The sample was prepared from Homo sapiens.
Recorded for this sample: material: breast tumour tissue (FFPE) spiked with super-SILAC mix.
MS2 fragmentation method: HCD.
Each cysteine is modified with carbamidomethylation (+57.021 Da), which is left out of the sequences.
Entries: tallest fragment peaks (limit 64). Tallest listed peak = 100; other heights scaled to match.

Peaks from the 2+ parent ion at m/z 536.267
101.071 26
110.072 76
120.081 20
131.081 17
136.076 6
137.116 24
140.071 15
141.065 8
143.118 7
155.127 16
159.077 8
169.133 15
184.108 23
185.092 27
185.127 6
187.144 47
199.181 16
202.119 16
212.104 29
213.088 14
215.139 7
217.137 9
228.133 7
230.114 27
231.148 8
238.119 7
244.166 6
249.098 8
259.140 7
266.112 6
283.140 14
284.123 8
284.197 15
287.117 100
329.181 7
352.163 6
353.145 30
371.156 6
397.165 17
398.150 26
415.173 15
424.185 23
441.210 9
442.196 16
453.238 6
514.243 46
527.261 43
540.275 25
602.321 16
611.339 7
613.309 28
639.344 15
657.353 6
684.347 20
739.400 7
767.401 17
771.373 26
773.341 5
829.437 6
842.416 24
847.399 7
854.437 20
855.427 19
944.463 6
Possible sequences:
* QTASAVVQHM 99%
PTMs: none; Bond coverage: 7 of 9; Taxon: Homo sapiens; Observed mass: 1070.519 Da
Fragment annotation: a1 at 101.071; H immonium at 110.072; internal AS-CO at 131.081; internal AS-H2O at 141.065; internal AS at 159.077; a2 at 202.119; b2-H2O at 212.104; b2-NH3 at 213.088; internal VQ at 228.133; b2 at 230.114; b3-H2O at 283.140; b3-NH3 at 284.123; y2 at 287.117; internal ASAV at 329.181; b4-NH3 at 371.156; y3-H2O at 397.165; y3-NH3 at 398.150; y3 at 415.173; b5-H2O at 441.210; b5-NH3 at 442.196; y4 at 514.243; parent-H2O²⁺ at 527.261; b6-H2O at 540.275; y5 at 613.309; b7-H2O at 639.344; b7 at 657.353; y6 at 684.347; b8-H2O at 767.401; y7 at 771.373; y8 at 842.416